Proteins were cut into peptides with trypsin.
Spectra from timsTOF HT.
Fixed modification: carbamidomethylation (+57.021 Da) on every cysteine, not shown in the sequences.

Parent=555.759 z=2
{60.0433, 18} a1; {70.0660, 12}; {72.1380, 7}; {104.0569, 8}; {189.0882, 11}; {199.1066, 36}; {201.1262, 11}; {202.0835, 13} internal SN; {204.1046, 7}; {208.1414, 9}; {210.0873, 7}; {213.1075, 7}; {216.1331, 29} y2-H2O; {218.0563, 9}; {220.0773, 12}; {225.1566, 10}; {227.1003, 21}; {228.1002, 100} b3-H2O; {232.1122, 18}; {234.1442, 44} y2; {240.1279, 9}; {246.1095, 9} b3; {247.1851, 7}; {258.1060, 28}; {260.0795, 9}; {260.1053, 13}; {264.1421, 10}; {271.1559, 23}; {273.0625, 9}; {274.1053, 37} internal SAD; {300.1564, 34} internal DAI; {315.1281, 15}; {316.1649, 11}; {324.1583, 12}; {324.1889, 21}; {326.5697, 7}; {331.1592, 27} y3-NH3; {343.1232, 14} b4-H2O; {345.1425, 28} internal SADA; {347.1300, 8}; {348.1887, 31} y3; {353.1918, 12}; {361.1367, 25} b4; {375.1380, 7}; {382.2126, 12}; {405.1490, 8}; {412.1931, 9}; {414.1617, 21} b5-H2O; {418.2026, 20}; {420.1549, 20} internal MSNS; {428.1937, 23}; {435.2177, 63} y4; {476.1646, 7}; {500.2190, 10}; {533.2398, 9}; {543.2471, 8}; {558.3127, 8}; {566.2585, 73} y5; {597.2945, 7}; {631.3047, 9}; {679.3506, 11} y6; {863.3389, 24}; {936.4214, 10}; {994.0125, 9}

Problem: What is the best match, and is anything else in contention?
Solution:
- SSADAIMSNSK (confident)

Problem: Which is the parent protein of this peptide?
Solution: Globin A1 (GLNA1, M3WVZ4, Felis catus), residues 50 to 60.

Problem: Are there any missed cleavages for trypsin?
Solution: Missed cleavages: none.

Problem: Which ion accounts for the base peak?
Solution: The ion b3-H2O gives the peak at m/z 228.1002; it corresponds to the first 3 residues (SSA), charge 1+ after loss of water.